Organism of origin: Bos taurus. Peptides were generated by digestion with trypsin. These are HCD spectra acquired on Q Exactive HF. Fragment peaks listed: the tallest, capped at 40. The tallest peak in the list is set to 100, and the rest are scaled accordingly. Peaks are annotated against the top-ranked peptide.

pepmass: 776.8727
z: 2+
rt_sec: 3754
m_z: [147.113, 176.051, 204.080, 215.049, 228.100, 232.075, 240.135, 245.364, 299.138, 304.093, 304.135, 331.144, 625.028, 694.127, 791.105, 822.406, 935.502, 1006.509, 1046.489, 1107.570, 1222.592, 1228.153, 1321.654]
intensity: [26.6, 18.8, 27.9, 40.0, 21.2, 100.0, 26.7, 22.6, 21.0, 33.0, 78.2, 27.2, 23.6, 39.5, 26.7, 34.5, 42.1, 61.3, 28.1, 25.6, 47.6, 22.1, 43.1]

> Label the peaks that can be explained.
{"147.113": "y1", "822.406": "y7", "935.502": "y8", "1006.509": "y9", "1107.570": "y10", "1222.592": "y11", "1321.654": "y12", "232.075": "b2", "331.144": "b3", "204.080": "a2"}

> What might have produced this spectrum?
AC[+57.0215]VDTALENMTSLK
Est. probability: 99%
Other contenders: none found